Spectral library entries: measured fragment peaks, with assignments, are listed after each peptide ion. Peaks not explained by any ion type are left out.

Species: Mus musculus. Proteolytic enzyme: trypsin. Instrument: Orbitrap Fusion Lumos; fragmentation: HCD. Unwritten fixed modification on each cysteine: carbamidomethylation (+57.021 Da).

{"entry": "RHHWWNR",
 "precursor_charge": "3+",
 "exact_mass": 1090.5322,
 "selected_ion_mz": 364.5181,
 "mz": [110.071, 112.087, 159.092, 175.118, 266.172, 272.135, 277.141, 289.161, 294.168, 403.234, 413.219, 431.229, 458.219, 475.242, 661.325],
 "y": [877, 111, 999, 432, 137, 228, 167, 187, 451, 179, 103, 355, 96, 646, 502],
 "assignment": ["H immonium", "R-NH3 immonium", "W immonium", "y_1", "a_2", "y_2-NH3", "b_2-NH3", "y_2", "b_2", "a_3", "b_3-H2O", "b_3", "y_3-NH3", "y_3", "y_4"]}
Confidence: 0.99

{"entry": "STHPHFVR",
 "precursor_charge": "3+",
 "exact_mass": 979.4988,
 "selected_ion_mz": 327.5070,
 "mz": [110.071, 120.081, 161.092, 175.119, 207.124, 221.104, 235.120, 239.114, 264.815, 274.188, 279.662, 285.135, 354.168, 382.189, 404.230, 421.257, 541.290, 558.316, 655.370],
 "y": [999, 266, 184, 400, 190, 113, 741, 279, 92, 303, 623, 119, 202, 72, 75, 922, 72, 504, 866],
 "assignment": ["H immonium", "F immonium", "a_2", "y_1", "internal HP-CO", "internal TH-H2O", "internal HP", "internal TH", "y_6+++", "y_2", "y_4++", "internal HF", "b_6++", "internal PHF", "y_3-NH3", "y_3", "y_4-NH3", "y_4", "y_5"]}
Confidence: 0.99

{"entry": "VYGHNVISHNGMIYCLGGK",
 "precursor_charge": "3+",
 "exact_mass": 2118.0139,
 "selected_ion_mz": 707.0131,
 "mz": [235.144, 261.155, 374.238, 534.271, 571.261, 589.788, 655.311, 668.810, 670.328, 697.329, 810.418, 831.906, 852.431, 928.944, 998.482, 1010.476, 1112.514, 1336.613],
 "y": [990, 535, 299, 424, 387, 437, 322, 287, 350, 953, 691, 382, 320, 965, 999, 286, 901, 320],
 "assignment": ["a_2", "y_3", "y_4", "y_5", "b_5", "b_11++", "b_12++", "y_12++", "b_6", "y_6", "y_7", "y_15++", "b_8-H2O", "y_17++", "y_9", "y_18++", "y_10", "y_12"]}
Confidence: 0.99